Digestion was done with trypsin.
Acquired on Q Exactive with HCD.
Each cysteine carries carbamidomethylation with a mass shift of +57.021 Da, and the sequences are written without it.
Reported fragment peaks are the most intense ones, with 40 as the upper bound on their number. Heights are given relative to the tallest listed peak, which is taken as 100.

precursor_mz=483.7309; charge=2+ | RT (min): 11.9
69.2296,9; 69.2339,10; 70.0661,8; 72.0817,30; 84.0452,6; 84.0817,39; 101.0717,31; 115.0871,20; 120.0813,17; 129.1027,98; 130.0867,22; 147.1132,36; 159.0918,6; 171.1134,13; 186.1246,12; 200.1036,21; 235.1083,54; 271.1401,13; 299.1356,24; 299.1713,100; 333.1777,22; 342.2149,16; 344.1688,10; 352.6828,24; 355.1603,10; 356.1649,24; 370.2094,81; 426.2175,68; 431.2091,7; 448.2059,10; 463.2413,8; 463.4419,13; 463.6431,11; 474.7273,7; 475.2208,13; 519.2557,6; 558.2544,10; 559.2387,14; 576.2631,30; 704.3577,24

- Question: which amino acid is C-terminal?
  Lysine, symbol K.

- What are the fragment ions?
  84.0452 -> Imm-E-H2O, 84.0817 -> Imm-K-NH3, 101.0717 -> Imm-Q, 120.0813 -> Imm-F, 129.1027 -> y1-H2O, 130.0867 -> y1-NH3, 147.1132 -> y1, 235.1083 -> a2, 333.1777 -> y3, 344.1688 -> y6-NH3 2+, 352.6828 -> y6 2+, 426.2175 -> y7 2+, 448.2059 -> y4, 474.7273 -> parent-H2O 2+, 475.2208 -> parent-NH3 2+, 519.2557 -> b4, 558.2544 -> y5-H2O, 559.2387 -> y5-NH3, 576.2631 -> y5, 704.3577 -> y6

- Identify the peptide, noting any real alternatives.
  DFKQDGEK - very high, 99%

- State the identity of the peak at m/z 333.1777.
  Assignment for m/z 333.1777: y3, i.e. the last 3 residues (GEK), charge 1+.

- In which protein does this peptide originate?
  High mobility group nucleosome-binding domain-containing protein 5 (Hmgn5, Q9JL35), residues 392 to 399.

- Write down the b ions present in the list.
  b4.